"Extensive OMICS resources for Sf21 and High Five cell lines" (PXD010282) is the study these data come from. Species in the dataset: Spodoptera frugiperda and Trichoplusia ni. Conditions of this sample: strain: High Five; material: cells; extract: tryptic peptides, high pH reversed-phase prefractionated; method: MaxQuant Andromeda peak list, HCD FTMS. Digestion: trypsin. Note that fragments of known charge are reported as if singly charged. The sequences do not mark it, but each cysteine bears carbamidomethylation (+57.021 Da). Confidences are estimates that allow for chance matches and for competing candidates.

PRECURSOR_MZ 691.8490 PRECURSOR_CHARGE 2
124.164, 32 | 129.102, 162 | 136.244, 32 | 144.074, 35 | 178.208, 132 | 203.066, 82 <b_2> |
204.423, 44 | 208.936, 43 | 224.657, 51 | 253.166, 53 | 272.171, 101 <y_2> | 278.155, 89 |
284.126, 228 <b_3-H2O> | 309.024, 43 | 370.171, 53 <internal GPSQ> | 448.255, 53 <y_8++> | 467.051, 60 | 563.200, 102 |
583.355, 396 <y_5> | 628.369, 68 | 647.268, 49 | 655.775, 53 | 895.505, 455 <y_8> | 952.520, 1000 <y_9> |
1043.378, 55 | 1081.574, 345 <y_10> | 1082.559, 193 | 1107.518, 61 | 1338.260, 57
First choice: DSVEGPSQPLTPR
Assignment confidence: very high, 99%
Molecular formula: C58H95N17O22; Matched intensity: 66%; Observed mass: 1381.683 Da; Stretches of unproven order: D1-S2, P6-Q8, P9-T11, P12-R13